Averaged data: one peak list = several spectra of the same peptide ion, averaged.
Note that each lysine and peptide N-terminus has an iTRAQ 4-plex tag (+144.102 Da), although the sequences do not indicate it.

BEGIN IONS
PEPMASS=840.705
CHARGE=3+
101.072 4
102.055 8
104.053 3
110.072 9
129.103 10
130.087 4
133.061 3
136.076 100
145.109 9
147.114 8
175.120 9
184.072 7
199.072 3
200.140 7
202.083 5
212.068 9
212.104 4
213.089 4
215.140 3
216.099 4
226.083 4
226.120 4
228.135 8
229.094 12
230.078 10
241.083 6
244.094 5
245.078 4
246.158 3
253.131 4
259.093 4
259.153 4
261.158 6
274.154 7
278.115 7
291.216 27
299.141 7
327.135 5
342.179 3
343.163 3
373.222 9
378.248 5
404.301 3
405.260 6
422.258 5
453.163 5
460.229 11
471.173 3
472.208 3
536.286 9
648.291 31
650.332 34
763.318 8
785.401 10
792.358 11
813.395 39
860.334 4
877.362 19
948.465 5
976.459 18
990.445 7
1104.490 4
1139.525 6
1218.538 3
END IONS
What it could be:
- EVYNYYYYNNLNDGMGNNR, 0.99
Mods: only the fixed ones
Chemical formula: C108[13C]3H154N29[15N]O36S
Monoisotopic mass: 2519.0934 Da
Intensity explained: 70%
Residues the ladder does not order: G14-M15, G16-N18
Marked peaks:
* 102.055 = imm(E)
* 104.053 = imm(M)
* 136.076 = imm(Y)
* 145.109 = tag ion
* 175.120 = y1
* 200.140 = NL-CO internal
* 202.083 = ND-CO internal
* 228.135 = NL internal
* 229.094 = NN internal
* 230.078 = ND internal
* 246.158 = a1
* 274.154 = b1
* 278.115 = YN internal
* 299.141 = YY-CO internal
* 327.135 = YY internal
* 342.179 = NNL internal
* 343.163 = LND internal
* 373.222 = b2
* 460.229 = y4
* 536.286 = b3
* 648.291 = y6
* 650.332 = b4
* 763.318 = y7
* 785.401 = a5
* 813.395 = b5
* 860.334 = y8-NH3
* 877.362 = y8
* 948.465 = a6
* 976.459 = b6
* 990.445 = y9
* 1104.490 = y10
* 1139.525 = b7
* 1218.538 = y11

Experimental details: Organism of origin: Plasmodium falciparum. Peptides were fragmented with HCD.